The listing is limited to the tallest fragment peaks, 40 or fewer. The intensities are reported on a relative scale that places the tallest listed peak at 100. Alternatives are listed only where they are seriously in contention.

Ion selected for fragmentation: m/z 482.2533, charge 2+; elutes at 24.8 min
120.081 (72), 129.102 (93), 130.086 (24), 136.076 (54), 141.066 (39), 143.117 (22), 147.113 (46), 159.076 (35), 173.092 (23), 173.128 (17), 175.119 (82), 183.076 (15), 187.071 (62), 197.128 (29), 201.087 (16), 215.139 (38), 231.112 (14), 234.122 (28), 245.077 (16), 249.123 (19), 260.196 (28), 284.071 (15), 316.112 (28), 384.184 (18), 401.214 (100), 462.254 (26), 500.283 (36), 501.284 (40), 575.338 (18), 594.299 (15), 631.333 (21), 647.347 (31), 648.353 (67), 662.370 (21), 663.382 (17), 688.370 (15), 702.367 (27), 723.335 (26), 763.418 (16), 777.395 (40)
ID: EATSLSDLK, probability 0.99
Calculated monoisotopic mass: 962.4920 Da | Precursor error: +0.0 ppm | Neutral mass: 962.492 Da | Residues whose order the peaks leave open: E1-A2, S6-D7
Marked peaks: 129.10 = y1-H2O | 130.09 = y1-NH3 | 147.11 = y1 | 173.09 = a2 | 183.08 = b2-H2O | 201.09 = b2 | 260.20 = y2 | 462.25 = y4 | 575.34 = y5 | 662.37 = y6 | 763.42 = y7
Likely also present: ADEFVPER/2 at m/z 481.73, with 175.12 = y1 | 187.07 = b2 | 316.11 = b3 | 401.21 = y3 | 500.28 = y4 | 647.35 = y5

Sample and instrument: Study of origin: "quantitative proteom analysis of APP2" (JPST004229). In terms of species, the sample is from Arabidopsis thaliana. Enzymatic digestion was performed using trypsin. Tandem mass spectra were obtained on Orbitrap Exploris 480 by means of HCD fragmentation.